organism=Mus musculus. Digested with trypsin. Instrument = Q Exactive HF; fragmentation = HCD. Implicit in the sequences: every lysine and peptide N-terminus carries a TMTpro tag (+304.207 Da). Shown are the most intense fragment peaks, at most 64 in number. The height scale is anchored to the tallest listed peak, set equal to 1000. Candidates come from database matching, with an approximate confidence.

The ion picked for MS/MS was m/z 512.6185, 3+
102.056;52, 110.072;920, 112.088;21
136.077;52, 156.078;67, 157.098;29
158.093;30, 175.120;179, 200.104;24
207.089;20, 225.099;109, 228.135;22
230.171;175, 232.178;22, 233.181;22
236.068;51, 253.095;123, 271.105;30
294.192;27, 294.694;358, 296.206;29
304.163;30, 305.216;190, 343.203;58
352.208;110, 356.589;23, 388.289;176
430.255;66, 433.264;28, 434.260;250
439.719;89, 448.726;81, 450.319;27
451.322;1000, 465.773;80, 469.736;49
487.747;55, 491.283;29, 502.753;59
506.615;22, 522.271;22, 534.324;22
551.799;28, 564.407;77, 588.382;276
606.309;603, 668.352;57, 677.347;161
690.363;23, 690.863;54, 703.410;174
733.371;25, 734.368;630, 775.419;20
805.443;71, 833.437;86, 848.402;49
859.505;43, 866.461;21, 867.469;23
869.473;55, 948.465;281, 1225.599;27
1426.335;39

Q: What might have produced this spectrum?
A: EGDAGVDHK
Probability: 99%
Not ruled out: none

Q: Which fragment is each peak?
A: y1 451.322, H immonium 110.072, b5 734.368, b3 606.309, y2^2+ 294.694, b7 948.465, y2 588.382, b1 434.260, cleaved tag 305.216, y3 703.410, b4 677.347, DH internal 253.095, y3^2+ 352.208, DH-CO internal 225.099, b6 833.437, y6^2+ 465.773, a6 805.443, y5^2+ 430.255, y3-H2O^2+ 343.203, E immonium 102.056, y5 859.505, GV internal 157.098, b2 491.283, y8^2+ 551.799, AGV internal 228.135, precursor-H2O^3+ 506.615

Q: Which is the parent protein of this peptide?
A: MKIAA4127 protein (Bltp3a, Q570Z6), residues 869 to 877.

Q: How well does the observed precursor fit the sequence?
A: +6.5 ppm, based on a calculated m/z of 512.6152.